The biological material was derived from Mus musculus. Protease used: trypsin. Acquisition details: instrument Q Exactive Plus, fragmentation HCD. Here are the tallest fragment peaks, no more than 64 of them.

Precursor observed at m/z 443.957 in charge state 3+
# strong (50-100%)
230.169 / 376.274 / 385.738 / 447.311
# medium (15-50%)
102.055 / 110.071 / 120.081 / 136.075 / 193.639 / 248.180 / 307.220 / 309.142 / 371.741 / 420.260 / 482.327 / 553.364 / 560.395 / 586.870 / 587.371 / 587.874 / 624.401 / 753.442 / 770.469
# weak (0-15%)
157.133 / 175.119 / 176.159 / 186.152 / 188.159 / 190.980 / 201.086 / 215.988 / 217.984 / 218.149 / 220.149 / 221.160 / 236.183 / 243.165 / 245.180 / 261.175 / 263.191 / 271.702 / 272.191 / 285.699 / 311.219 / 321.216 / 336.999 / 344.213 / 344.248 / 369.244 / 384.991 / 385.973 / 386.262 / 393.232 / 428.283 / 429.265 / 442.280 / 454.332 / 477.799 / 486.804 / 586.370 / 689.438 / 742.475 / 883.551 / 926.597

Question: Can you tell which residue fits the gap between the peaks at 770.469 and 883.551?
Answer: Measured gap 113.082 versus residue mass 113.084: a match to leucine or isoleucine (L/I).

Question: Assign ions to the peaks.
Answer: 376.274 (y1) | 447.311 (y2) | 560.395 (y3) | 689.438 (y4) | 193.639 (b1^2+) | 285.699 (b3^2+) | 321.216 (b4^2+) | 770.469 (b5) | 385.738 (b5^2+) | 883.551 (b6) | 442.280 (b6^2+) | 477.799 (b7^2+) | 272.191 (y3-17^2+) | 482.327 (b2-17) | 553.364 (b3-17) | 624.401 (b4-17) | 753.442 (b5-17) | 742.475 (a5) | 201.086 (internal AE) | 102.055 (Imm-E) | 230.169 (tag ion)

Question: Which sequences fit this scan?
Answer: [TMT6plex]-RLAAELAK[TMT6plex] [0.99]

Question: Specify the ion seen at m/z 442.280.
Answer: The peak at m/z 442.280 belongs to b6^2+, i.e. the first 6 residues (RLAAEL), charge 2+.

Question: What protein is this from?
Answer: Protein SHQ1 homolog (Shq1, Q7TMX5), residues 188 to 195.